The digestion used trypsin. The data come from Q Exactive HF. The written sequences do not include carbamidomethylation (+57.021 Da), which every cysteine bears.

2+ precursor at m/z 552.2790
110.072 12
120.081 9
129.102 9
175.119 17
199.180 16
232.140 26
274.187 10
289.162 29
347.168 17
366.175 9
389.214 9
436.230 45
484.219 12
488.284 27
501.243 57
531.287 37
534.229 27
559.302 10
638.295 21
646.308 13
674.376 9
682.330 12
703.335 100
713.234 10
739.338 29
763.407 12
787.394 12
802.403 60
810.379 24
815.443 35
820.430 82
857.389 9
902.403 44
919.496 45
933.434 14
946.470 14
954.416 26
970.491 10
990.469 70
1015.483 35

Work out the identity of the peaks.
175.119 y1 +R
232.140 y2 +G
347.168 y3 +N[+0.9840]
531.287 y5 +LA
646.308 y6 +D
703.335 y7 +G
802.403 y8 +V
933.434 y9 +M
990.469 y10 +G

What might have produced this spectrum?
IGMVGDLAN[+0.9840]GR
Posterior probability: 99%

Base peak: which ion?
That peak, m/z 703.335, is y7: the last 7 residues (GDLANGR), charge 1+.

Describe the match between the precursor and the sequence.
theoretical_mz=552.2793; error=-0.6 ppm.

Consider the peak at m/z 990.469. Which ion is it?
The ion y10 gives the peak at m/z 990.469; it corresponds to the last 10 residues (GMVGDLANGR), charge 1+.

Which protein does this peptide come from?
aspartate carbamoyltransferase (PPAR00522_LOCUS6711, A0A7S0YB25, Polytomella parva), residues 206 to 216.